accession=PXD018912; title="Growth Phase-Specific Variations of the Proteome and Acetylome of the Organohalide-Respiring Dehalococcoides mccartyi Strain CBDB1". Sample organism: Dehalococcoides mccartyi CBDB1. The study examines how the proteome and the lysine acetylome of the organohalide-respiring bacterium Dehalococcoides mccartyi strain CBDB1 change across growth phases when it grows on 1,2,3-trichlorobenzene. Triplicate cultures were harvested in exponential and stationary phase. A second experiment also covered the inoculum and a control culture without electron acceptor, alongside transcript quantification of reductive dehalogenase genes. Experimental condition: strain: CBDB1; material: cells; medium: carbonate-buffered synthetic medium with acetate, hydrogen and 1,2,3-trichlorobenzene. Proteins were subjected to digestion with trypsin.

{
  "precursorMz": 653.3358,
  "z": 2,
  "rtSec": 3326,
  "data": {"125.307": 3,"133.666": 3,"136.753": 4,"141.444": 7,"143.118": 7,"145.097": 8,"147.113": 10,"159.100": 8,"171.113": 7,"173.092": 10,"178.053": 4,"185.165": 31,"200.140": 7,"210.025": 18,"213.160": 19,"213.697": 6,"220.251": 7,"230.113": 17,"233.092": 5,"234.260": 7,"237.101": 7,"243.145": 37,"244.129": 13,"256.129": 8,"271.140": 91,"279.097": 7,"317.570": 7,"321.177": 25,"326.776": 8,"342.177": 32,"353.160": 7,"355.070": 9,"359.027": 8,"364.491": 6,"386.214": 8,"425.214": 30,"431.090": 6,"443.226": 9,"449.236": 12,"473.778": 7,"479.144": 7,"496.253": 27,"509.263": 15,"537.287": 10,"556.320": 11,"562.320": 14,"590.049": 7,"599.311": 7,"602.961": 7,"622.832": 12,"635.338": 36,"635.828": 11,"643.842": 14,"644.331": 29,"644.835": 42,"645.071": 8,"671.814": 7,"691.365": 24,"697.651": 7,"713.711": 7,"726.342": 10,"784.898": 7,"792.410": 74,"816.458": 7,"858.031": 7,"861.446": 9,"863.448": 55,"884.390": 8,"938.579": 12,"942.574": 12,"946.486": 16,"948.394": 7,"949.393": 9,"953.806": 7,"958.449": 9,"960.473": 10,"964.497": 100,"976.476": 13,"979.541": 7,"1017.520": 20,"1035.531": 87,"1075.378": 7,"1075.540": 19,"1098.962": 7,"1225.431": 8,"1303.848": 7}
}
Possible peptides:
1) [Carbamyl]-GGLATATELQSSK (confidence 85%)
Modifications: carbamylation on the N-terminus | Calculated mass: 1304.6572 Da | Bond coverage: 9 of 12 | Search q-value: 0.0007 | Measured neutral mass: 1304.657 Da | Residues whose order the peaks leave open: G1-L3
Identified fragments: 143.118 = internal GL-CO | 145.097 = internal AT-CO | 147.113 = y1 | 171.113 = internal GL | 173.092 = internal AT | 243.145 = a3 | 244.129 = internal ATA | 271.140 = b3 | 321.177 = y3 | 342.177 = b4 | 425.214 = b5-H2O | 443.226 = b5 | 449.236 = y4 | 496.253 = b6-H2O | 509.263 = y10-H2O^2 | 562.320 = y5 | 644.331 = parent-H2O^2 | 644.835 = parent-H2O^2 13C | 691.365 = y6 | 726.342 = b8-H2O | 792.410 = y7 | 863.448 = y8 | 946.486 = y9-H2O | 964.497 = y9 | 1017.520 = y10-H2O | 1035.531 = y10